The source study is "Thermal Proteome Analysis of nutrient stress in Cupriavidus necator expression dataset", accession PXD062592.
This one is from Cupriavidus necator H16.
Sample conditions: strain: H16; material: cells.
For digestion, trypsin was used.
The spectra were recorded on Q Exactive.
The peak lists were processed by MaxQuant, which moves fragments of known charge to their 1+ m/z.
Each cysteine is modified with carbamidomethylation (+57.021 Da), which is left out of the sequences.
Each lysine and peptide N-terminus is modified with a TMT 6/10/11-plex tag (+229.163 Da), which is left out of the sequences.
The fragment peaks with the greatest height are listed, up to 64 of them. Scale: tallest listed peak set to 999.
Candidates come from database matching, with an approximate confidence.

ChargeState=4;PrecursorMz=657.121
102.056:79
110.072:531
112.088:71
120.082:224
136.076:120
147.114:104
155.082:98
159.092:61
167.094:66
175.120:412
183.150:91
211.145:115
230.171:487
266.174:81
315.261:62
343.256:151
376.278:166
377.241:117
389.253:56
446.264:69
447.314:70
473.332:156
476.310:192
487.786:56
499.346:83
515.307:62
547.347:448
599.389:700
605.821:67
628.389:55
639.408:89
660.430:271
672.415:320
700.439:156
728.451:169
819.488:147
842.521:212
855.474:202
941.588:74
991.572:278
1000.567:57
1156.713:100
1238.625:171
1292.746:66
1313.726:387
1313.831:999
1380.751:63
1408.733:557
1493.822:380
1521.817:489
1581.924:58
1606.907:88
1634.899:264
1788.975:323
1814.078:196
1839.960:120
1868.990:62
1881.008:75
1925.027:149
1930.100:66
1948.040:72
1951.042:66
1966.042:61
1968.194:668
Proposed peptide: FVALPGESGELGILPGHTPLITR + a sodium ion in place of a proton (+21.982 Da) (site open) (90%)
Source protein: ATP synthase epsilon chain (atpC, Q0K5M8)
Labelled peaks:
102.056:79 immonium E
110.072:531 immonium H
112.088:71 immonium R-NH3
120.082:224 immonium F
136.076:120 none
147.114:104 none
155.082:98 internal PG
159.092:61 none
167.094:66 none
175.120:412 y1
183.150:91 internal LP-CO
211.145:115 internal LP
230.171:487 cleaved tag
266.174:81 none
315.261:62 none
343.256:151 none
376.278:166 none
377.241:117 b1
389.253:56 y3
446.264:69 none
447.314:70 none
473.332:156 none
476.310:192 b2
487.786:56 none
499.346:83 none
515.307:62 none
547.347:448 b3
599.389:700 y5
605.821:67 none
628.389:55 none
639.408:89 none
660.430:271 b4
672.415:320 none
700.439:156 y6
728.451:169 none
819.488:147 y7-H2O
842.521:212 none
855.474:202 none
941.588:74 none
991.572:278 y9
1000.567:57 none
1156.713:100 none
1238.625:171 b10
1292.746:66 none
1313.726:387 none
1313.831:999 none
1380.751:63 none
1408.733:557 b12
1493.822:380 a13
1521.817:489 b13
1581.924:58 none
1606.907:88 a14
1634.899:264 b14
1788.975:323 b16
1814.078:196 none
1839.960:120 none
1868.990:62 y18
1881.008:75 none
1925.027:149 none
1930.100:66 none
1948.040:72 y19-H2O
1951.042:66 none
1966.042:61 y19
1968.194:668 none